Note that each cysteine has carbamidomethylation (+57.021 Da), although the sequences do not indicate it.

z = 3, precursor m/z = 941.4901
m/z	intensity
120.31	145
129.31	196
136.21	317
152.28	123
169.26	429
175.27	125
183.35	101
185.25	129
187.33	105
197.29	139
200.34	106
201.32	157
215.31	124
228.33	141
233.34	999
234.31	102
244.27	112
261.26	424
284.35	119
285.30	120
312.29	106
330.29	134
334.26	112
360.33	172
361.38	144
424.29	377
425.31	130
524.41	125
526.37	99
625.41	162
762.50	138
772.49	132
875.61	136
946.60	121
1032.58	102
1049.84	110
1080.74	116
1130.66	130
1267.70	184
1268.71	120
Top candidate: M[Oxidation]IYSTLAEELSTTVHALALHTYTIK
Probability: 90%
Elemental formula: C127H204N30O40S
Calculated monoisotopic mass: 2821.4572 Da
Backbone bonds with an ion: 11 of 24
Source protein: DNA-binding transcriptional regulator BolA (bolA, P0ABE2)
Organism: Escherichia coli
Observed mass: 2821.448 Da
Explained peaks: Y immonium = 136.21, a_2 = 233.34, b_2 = 261.26, y_3 = 361.38, b_3 = 424.29, b_3 isotope = 425.31, y_4 = 524.41, y_5 = 625.41, y_6 = 762.50, y_7 = 875.61, y_8 = 946.60, y_19++ = 1049.84, y_10 = 1130.66, y_11 = 1267.70, y_11 isotope = 1268.71

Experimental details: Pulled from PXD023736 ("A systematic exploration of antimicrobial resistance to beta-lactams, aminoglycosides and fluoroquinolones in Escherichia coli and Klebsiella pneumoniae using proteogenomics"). Origin (species): Escherichia coli. Sample details: material: cell pellet; medium: Mueller-Hinton II broth; time: overnight culture. The protein sample was treated with trypsin for digestion. Data were collected with HCD fragmentation on Orbitrap Fusion Lumos. Fragment masses are of low resolution, good to about 0.5 m/z.